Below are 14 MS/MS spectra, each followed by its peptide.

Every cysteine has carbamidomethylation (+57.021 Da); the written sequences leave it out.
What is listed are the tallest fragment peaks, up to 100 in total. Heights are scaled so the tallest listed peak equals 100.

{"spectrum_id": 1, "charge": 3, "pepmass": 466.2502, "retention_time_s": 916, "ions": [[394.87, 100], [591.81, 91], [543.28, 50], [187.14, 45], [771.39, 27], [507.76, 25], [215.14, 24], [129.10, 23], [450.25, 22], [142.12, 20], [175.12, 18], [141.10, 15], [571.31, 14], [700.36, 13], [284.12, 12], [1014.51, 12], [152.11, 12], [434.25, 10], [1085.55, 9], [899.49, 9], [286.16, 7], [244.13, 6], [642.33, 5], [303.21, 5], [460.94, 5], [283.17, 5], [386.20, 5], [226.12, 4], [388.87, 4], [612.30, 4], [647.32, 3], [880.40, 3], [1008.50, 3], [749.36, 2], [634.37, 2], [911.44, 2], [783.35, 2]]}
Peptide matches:
1. LTPADKAEHMKR	99%
Assignments: 394.87: y10^3+ | 591.81: y10^2+ | 543.28: y9^2+ | 187.14: a2 | 771.39: y6 | 507.76: y8^2+ | 215.14: b2 | 450.25: y7^2+ | 175.12: y1 | 571.31: y4 | 700.36: y5 | 284.12: int(PAD) | 1014.51: y8 | 434.25: y3 | 1085.55: y9 | 899.49: y7 | 286.16: y4^2+ | 244.13: int(DK) | 642.33: y11^2+ | 303.21: y2 | 386.20: y6^2+ | 612.30: int(PADKAE)

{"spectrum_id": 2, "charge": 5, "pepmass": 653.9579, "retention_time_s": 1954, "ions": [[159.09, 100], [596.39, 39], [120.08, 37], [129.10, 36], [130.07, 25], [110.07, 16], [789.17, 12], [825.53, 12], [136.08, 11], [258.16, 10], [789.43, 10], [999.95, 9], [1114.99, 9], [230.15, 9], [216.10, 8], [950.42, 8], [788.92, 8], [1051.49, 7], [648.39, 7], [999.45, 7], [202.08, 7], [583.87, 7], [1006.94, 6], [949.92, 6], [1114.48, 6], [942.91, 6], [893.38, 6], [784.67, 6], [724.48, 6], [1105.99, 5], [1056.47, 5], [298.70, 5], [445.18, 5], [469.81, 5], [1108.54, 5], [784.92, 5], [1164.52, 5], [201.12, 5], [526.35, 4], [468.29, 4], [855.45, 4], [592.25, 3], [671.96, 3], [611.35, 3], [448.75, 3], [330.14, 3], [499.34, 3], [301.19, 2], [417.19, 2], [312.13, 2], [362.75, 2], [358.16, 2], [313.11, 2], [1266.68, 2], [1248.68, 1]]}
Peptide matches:
1. IGILHENFQTLKAEDNFEDIITKPPVRK	90%
Assignments: 596.39: y5 | 120.08: imm(F) | 129.10: y1-18 | 110.07: imm(H) | 825.53: y7 | 789.43: b14-17^2+ | 788.92: b14-18^2+ | 648.39: y11^2+ | 583.87: y10^2+ | 724.48: y6 | 298.70: y5^2+ | 469.81: y8^2+ | 526.35: y9^2+ | 855.45: b15^2+ | 499.34: y4 | 362.75: y6^2+ | 358.16: int(EDI) | 1266.68: b11 | 1248.68: b11-18

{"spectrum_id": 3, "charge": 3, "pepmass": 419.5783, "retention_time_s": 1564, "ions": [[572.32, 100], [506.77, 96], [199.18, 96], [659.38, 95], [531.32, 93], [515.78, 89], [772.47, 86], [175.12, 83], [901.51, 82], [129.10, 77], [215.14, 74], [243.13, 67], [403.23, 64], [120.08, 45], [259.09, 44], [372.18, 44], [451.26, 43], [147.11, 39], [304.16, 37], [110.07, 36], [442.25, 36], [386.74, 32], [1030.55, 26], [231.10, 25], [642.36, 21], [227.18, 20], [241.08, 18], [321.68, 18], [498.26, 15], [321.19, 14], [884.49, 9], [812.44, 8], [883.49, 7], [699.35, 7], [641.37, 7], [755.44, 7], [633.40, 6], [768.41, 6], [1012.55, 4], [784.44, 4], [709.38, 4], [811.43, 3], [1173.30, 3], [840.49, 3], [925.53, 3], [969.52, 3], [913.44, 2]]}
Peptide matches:
1. ILEELQKVER	99%
Assignments: 572.32: y9^2+ | 506.77: y8-18^2+ | 199.18: a2 | 659.38: y5 | 531.32: y4 | 515.78: y8^2+ | 772.47: y6 | 175.12: y1 | 901.51: y7 | 215.14: int(LE-28) | 243.13: int(LE) | 403.23: y3 | 259.09: int(EE) | 372.18: int(LEE) | 451.26: y7^2+ | 304.16: y2 | 442.25: y7-18^2+ | 386.74: y6^2+ | 1030.55: y8 | 231.10: int(EE-28) | 642.36: y5-17 | 227.18: b2 | 241.08: int(EE-18) | 321.68: y5-17^2+ | 321.19: y5-18^2+ | 884.49: y7-17 | 641.37: y5-18 | 755.44: y6-17 | 1012.55: y8-18

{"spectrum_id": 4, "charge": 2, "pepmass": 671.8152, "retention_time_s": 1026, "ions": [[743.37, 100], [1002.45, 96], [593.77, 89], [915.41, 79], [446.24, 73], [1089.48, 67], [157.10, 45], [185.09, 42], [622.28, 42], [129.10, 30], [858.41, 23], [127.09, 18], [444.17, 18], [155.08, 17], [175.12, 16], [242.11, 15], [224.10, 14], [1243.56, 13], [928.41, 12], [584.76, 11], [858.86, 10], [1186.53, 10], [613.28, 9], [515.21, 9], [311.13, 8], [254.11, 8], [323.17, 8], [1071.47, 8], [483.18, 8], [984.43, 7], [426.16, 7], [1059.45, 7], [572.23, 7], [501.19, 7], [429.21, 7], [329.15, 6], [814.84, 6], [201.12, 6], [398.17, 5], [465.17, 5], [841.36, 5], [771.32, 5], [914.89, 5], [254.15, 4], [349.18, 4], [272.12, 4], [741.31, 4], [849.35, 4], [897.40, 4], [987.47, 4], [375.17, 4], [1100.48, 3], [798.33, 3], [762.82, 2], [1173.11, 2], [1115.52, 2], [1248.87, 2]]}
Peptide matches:
1. VGPSSGDAPEPSSR	99%
Assignments: 743.37: y7 | 1002.45: y10 | 593.77: y12^2+ | 915.41: y9 | 446.24: y4 | 1089.48: y11 | 157.10: b2 | 185.09: int(PS) | 622.28: y13^2+ | 129.10: a2 | 127.09: int(GP-28) | 444.17: int(PSSGD) | 155.08: int(GP) | 175.12: y1 | 242.11: int(GPS) | 224.10: int(GPS-18) | 1243.56: y13 | 584.76: y12-18^2+ | 1186.53: y12 | 613.28: y13-18^2+ | 515.21: int(PSSGDA) | 254.11: int(PSS-18) | 323.17: b4-18 | 1071.47: y11-18 | 984.43: y10-18 | 429.21: y4-17 | 329.15: int(GPSS) | 254.15: b3 | 349.18: y3 | 272.12: int(PSS)

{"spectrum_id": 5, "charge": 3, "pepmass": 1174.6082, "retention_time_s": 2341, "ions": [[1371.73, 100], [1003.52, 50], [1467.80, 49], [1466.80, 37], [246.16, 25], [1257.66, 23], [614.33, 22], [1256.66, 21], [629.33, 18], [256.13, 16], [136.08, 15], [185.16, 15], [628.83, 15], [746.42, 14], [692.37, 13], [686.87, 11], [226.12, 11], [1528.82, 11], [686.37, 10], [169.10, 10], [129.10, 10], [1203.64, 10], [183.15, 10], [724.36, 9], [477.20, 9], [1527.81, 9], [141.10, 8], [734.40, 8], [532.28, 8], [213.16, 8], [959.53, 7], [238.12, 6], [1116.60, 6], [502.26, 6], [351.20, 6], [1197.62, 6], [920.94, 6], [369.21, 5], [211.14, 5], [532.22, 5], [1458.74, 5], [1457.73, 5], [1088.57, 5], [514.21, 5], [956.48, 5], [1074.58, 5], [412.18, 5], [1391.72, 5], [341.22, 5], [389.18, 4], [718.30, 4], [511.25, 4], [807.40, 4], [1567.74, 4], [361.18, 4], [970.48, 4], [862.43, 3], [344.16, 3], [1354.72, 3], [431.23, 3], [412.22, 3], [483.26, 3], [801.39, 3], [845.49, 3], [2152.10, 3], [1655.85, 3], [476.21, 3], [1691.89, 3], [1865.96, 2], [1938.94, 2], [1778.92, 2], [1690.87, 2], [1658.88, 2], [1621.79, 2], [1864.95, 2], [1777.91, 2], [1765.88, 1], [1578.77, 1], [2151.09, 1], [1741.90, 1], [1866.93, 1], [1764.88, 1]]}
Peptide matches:
1. VLPTYDASKVTASGPGLSSYGVPASLPVDFAIDAR	90%
Assignments: 1371.73: y13 | 1003.52: y9 | 246.16: y2 | 1257.66: y12-18 13C | 1256.66: y12-18 | 629.33: y12-18^2+ 13C | 256.13: int(PAS) | 136.08: imm(Y) | 185.16: a2 | 628.83: y12-18^2+ | 692.37: y6 | 686.87: y13^2+ 13C | 1528.82: y15 13C | 686.37: y13^2+ | 169.10: int(PA) | 1203.64: y11 | 183.15: int(LP-28) | 477.20: int(PTYD) | 1527.81: y15 | 141.10: int(PA-28) | 213.16: b2 | 238.12: int(PAS-18) | 1116.60: y10 | 502.26: y9^2+ | 369.21: int(PASL) | 211.14: int(LP) | 1074.58: b10 | 807.40: y7 | 361.18: y3 | 344.16: y3-17 | 2152.10: b22 13C | 1691.89: y16 13C | 1865.96: y18 13C | 1778.92: y17 13C | 1690.87: y16 | 1864.95: y18 | 1777.91: y17 | 2151.09: b22

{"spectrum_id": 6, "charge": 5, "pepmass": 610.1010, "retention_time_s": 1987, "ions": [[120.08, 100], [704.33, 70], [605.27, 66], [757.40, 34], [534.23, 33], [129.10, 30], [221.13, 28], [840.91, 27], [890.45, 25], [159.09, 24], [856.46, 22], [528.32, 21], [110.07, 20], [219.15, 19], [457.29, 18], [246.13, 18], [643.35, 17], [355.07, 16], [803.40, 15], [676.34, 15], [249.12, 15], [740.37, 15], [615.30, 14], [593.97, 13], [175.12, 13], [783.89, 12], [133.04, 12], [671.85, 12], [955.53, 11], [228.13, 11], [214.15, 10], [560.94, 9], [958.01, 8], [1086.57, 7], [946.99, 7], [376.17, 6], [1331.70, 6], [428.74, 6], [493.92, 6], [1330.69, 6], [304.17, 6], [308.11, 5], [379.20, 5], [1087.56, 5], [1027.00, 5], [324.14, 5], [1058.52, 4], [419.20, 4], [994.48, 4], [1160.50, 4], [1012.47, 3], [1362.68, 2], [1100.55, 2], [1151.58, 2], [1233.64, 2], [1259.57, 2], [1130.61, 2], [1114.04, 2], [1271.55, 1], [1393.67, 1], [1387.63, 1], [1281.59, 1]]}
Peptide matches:
1. FVFHNTTFCIVNSHLAAHVEDFERR	90%
Assignments: 120.08: imm(F) | 221.13: int(TF-28) | 840.91: y14^2+ | 890.45: y15^2+ | 110.07: imm(H) | 219.15: a2 | 249.12: int(TF) | 740.37: y12^2+ | 615.30: y10^2+ | 593.97: y15^3+ | 175.12: y1 | 783.89: y13^2+ | 133.04: imm(C(cam)) | 671.85: y11^2+ | 560.94: y14^3+ | 946.99: y16^2+ | 493.92: y12^3+ | 304.17: y4^2+ | 308.11: int(FC) | 1027.00: y17^2+ | 994.48: b8 | 1100.55: y18^2+

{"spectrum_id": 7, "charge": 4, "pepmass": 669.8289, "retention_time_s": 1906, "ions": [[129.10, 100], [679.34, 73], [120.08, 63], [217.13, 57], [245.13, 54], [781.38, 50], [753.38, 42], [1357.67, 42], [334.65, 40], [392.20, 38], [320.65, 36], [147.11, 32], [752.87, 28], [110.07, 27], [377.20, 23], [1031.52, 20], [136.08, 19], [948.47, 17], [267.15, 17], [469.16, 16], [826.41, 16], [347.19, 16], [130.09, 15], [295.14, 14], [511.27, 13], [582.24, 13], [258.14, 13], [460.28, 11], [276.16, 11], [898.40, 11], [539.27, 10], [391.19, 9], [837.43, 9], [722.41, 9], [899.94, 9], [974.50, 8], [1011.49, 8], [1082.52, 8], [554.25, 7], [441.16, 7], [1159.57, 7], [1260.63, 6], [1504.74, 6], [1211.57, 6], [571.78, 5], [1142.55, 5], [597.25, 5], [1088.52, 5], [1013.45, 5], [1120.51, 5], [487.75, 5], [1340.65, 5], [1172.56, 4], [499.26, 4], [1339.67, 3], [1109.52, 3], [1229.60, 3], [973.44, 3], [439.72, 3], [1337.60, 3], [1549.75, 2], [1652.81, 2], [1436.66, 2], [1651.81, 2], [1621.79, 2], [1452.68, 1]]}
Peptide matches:
1. AKNCGHIPFFFPTQGHDYVLAEK	99%
Assignments: 129.10: y1-18 | 679.34: y12^2+ | 120.08: imm(F) | 217.13: int(PF-28) | 245.13: int(PF) | 781.38: b7 | 753.38: a7 | 1357.67: y12 | 334.65: b6^2+ | 392.20: int(PFF) | 147.11: y1 | 752.87: y13^2+ | 110.07: imm(H) | 1031.52: y9 | 136.08: imm(Y) | 948.47: y16^2+ | 267.15: int(FF-28) | 469.16: int(NCGH) | 826.41: y14^2+ | 347.19: y3 | 130.09: y1-17 | 295.14: int(FF) | 258.14: y2-18 | 460.28: y4 | 276.16: y2 | 539.27: int(PFFF) | 391.19: b7^2+ | 837.43: y7 | 722.41: y6 | 899.94: y15^2+ | 974.50: y8 | 1159.57: y10 | 1260.63: y11 | 1504.74: y13 | 571.78: y10-17^2+ | 1142.55: y10-17 | 487.75: y8^2+ | 1340.65: y12-17 | 1172.56: b10 | 1339.67: y12-18 | 439.72: b8^2+ | 1652.81: y14 13C | 1651.81: y14

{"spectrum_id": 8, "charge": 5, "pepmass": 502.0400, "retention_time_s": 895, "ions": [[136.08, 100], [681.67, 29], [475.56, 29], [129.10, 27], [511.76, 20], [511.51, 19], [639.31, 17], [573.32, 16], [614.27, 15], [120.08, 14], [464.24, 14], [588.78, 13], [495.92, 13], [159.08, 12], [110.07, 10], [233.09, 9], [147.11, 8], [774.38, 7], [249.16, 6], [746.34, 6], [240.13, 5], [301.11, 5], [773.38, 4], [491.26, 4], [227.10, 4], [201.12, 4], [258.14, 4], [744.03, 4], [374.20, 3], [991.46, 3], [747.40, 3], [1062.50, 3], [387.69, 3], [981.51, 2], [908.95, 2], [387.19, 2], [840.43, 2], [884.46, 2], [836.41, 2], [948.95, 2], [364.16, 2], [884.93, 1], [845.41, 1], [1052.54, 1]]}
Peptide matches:
1. YNGEPEHIERNDAPHKNTQEK	90%
Assignments: 136.08: imm(Y) | 681.67: y17^3+ | 129.10: y1-18 | 110.07: imm(H) | 147.11: y1 | 301.11: int(NGE) | 491.26: y8^2+ | 258.14: y2-18 | 374.20: y6^2+ | 747.40: y6 | 981.51: y8 | 908.95: y15^2+ | 387.19: y3-17 | 840.43: y14^2+ | 884.46: y7 | 364.16: int(PEH) | 1052.54: y9

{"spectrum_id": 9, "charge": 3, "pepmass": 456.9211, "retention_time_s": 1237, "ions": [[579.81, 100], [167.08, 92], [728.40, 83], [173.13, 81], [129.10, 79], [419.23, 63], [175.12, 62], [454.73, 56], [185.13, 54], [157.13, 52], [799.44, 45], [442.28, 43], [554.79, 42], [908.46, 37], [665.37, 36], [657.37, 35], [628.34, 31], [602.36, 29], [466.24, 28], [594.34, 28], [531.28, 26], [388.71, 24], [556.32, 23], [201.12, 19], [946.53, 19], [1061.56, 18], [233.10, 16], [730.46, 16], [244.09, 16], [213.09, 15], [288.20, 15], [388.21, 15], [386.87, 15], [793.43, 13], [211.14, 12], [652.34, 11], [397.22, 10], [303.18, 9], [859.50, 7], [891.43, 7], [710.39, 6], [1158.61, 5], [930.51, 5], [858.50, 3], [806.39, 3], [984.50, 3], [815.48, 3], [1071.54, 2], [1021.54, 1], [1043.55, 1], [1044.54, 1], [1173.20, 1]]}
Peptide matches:
1. IPPDSEKSNLIR	99%
Assignments: 579.81: y10^2+ | 419.23: y11^3+ | 175.12: y1 | 628.34: y11^2+ | 602.36: y5 | 531.28: y9^2+ | 946.53: y8 | 1061.56: y9 | 730.46: y6 | 288.20: y2 | 386.87: y10^3+ | 211.14: b2 | 859.50: y7 | 1158.61: y10 | 1043.55: y9-18 | 1044.54: y9-17

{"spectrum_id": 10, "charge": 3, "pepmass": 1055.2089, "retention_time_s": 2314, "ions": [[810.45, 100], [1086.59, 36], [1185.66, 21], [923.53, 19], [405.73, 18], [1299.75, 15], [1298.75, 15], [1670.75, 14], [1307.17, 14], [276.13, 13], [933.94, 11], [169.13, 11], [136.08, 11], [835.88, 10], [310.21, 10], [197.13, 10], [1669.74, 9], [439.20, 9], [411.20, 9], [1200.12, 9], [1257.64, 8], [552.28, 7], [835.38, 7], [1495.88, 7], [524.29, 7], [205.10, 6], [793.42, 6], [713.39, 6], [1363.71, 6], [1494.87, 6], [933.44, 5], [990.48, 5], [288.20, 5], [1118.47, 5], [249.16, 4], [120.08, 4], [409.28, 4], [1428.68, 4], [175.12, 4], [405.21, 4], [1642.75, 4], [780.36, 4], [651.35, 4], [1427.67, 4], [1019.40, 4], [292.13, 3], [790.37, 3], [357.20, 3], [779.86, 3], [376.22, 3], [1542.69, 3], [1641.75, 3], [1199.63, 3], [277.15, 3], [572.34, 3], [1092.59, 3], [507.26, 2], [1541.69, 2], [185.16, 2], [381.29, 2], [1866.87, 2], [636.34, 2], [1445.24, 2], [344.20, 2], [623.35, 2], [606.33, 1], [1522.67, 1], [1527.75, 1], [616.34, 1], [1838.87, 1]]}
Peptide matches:
1. FGAYIVDGLRECCQPVLVYIPPQAELR	99%
Assignments: 810.45: y7 | 1086.59: y9 | 1185.66: y10 | 923.53: y8 | 405.73: y7^2+ | 1299.75: y11 13C | 1298.75: y11 | 1670.75: b14 13C | 276.13: b3 | 933.94: b16^2+ 13C | 169.13: int(PV-28) | 136.08: imm(Y) | 835.88: b14^2+ 13C | 310.21: int(PVL) | 197.13: int(PV) | 1669.74: b14 | 439.20: b4 | 411.20: a4 | 552.28: b5 | 835.38: b14^2+ | 1495.88: y13 13C | 524.29: a5 | 205.10: b2 | 793.42: y7-17 | 713.39: y6 | 1494.87: y13 | 933.44: b16^2+ | 288.20: y2 | 249.16: int(YI-28) | 120.08: imm(F) | 409.28: int(PVLV) | 175.12: y1 | 405.21: int(GAYI) | 1642.75: a14 13C | 651.35: b6 | 292.13: int(GAY) | 357.20: y6^2+ | 376.22: int(YIV) | 1542.69: b13 13C | 1641.75: a14 | 1199.63: y20^2+ | 277.15: int(YI) | 572.34: int(PVLVY) | 1092.59: b10 | 1541.69: b13 | 636.34: int(PPQAEL) | 623.35: a6 | 616.34: y5

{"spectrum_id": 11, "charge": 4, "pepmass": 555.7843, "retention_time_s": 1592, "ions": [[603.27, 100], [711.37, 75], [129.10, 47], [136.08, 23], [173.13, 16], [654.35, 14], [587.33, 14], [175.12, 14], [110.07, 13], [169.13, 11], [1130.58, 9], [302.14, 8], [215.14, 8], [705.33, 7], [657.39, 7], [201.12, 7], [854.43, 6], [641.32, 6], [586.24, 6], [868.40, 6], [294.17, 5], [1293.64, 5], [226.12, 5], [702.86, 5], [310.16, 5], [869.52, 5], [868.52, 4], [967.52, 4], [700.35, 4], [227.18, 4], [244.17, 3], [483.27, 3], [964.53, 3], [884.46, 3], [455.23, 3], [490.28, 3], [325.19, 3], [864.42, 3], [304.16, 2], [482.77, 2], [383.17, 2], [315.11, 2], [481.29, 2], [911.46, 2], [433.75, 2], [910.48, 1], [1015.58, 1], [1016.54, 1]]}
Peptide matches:
1. KYYINVCRPLNPVPGCNR	90%
Assignments: 603.27: y5 | 711.37: b11^2+ | 136.08: imm(Y) | 654.35: b10^2+ | 175.12: y1 | 302.14: y5^2+ | 586.24: y5-17 | 702.86: b11-17^2+ | 455.23: b3 | 325.19: int(PLN) | 315.11: int(PGC) | 481.29: int(RPLN)

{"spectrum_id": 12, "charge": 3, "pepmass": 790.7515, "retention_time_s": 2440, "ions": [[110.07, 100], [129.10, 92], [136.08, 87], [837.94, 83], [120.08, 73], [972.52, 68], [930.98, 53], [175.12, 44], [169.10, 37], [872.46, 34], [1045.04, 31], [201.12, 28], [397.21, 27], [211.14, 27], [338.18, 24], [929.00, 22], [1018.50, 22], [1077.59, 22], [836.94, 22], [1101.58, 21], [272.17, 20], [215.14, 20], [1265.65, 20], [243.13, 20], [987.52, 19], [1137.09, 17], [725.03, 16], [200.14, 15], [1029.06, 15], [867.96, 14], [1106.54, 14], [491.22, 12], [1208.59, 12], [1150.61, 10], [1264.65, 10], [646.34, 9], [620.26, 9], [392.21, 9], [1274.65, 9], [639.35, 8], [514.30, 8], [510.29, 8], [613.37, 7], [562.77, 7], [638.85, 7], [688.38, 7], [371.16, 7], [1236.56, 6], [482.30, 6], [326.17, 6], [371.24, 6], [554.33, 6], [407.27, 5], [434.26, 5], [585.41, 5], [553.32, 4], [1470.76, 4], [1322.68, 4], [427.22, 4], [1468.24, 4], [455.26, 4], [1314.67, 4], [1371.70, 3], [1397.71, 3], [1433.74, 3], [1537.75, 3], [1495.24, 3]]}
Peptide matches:
1. DTPLSLACSGGRQEVVDLLLAR	90%
2. PALDIWPYPSPRPTFGITWR	5%
The fragments do not clearly separate these candidates.
Assignments (top candidate): 972.52: y18^2+ | 175.12: y1 | 872.46: y16^2+ | 929.00: y17^2+ | 1077.59: y20^2+ | 836.94: y15^2+ | 1029.06: y19^2+ | 585.41: y5 | 427.22: b4

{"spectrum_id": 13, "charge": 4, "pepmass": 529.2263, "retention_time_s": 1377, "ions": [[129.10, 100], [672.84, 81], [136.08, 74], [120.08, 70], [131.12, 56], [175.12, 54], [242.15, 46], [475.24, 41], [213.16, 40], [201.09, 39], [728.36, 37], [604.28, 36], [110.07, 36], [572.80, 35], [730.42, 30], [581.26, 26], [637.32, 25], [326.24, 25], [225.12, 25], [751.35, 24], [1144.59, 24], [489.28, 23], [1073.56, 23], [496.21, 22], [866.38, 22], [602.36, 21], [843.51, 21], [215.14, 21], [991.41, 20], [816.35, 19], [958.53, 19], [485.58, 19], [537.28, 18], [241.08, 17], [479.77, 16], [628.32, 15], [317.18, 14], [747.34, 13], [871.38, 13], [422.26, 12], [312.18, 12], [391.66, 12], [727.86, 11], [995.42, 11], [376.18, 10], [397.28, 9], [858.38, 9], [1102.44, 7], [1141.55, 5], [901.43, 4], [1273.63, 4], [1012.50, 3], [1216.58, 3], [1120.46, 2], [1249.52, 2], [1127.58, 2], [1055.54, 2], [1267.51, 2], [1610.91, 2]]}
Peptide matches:
1. GGEEPGRSYGEEDFEYHR	90%
Assignments: 136.08: imm(Y) | 120.08: imm(F) | 175.12: y1 | 475.24: y3 | 604.28: y4 | 110.07: imm(H) | 581.26: y14^3+ | 751.35: y5 | 866.38: y6 | 871.38: y14^2+ | 312.18: y2 | 995.42: y7 | 376.18: y5^2+ | 1102.44: b11-17

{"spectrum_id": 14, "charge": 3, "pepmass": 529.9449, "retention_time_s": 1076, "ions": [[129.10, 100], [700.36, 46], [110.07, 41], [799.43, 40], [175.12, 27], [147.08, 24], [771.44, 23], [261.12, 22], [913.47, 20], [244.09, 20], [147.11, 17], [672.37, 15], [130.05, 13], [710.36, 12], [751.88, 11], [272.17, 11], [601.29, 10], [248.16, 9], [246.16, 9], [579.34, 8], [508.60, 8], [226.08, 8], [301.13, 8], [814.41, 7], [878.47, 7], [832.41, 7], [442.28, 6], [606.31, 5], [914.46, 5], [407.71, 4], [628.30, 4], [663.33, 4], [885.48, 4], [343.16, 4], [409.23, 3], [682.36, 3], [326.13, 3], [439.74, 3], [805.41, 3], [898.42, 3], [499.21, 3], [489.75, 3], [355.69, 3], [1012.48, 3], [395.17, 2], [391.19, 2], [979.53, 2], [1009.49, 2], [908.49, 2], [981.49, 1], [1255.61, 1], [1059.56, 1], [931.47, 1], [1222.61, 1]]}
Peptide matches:
1. ADRAPAQPAMHAVPR	90%
Assignments: 110.07: imm(H) | 175.12: y1 | 710.36: b7 | 272.17: y2 | 579.34: y5 | 878.47: y8 | 442.28: y4 | 682.36: a7 | 355.69: b7^2+ | 1009.49: b10 | 981.49: a10

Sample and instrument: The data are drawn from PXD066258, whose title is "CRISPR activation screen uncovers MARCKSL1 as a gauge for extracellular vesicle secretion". Sample from Homo sapiens. Protease used: trypsin. Precursor fragmentation: HCD.